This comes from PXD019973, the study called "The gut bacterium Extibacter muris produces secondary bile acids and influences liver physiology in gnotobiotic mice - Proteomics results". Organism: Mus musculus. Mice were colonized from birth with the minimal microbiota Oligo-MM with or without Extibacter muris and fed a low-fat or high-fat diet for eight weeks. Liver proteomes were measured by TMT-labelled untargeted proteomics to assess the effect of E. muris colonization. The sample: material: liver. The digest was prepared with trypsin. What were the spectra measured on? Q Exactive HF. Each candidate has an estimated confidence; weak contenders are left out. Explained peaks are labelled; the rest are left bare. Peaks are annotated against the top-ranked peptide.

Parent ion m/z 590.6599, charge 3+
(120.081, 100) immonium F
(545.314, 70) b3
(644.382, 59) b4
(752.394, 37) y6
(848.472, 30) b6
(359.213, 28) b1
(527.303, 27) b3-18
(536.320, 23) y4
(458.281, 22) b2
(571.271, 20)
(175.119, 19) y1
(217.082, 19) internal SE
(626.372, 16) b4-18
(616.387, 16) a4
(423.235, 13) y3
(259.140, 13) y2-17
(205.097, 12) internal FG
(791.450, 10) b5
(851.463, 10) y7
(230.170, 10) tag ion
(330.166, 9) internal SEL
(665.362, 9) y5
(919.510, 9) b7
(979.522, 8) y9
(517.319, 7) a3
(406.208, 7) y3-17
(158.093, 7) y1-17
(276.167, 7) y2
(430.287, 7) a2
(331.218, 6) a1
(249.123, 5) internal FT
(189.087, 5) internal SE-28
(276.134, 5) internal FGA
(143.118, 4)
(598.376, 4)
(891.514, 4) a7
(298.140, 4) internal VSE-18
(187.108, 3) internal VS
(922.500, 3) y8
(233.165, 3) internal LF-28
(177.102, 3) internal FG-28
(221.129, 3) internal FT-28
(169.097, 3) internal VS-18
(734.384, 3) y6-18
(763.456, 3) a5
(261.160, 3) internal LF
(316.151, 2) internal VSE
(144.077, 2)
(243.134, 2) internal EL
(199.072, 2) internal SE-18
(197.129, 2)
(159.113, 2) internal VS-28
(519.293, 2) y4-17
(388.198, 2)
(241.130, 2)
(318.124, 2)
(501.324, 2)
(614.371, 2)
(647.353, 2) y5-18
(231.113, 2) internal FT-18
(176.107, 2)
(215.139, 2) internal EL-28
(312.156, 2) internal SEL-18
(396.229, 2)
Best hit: [TMT6plex]-EVSVFGAVSELFTR, probability 99%
Elemental formula: C78[13C]4H129N18[15N]O24
Explained intensity: 94%
Backbone bonds with an ion: 13 of 13
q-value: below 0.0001
Organism: Mus musculus
Neutral mass: 1768.958 Da
Order not fixed by the main ion series: none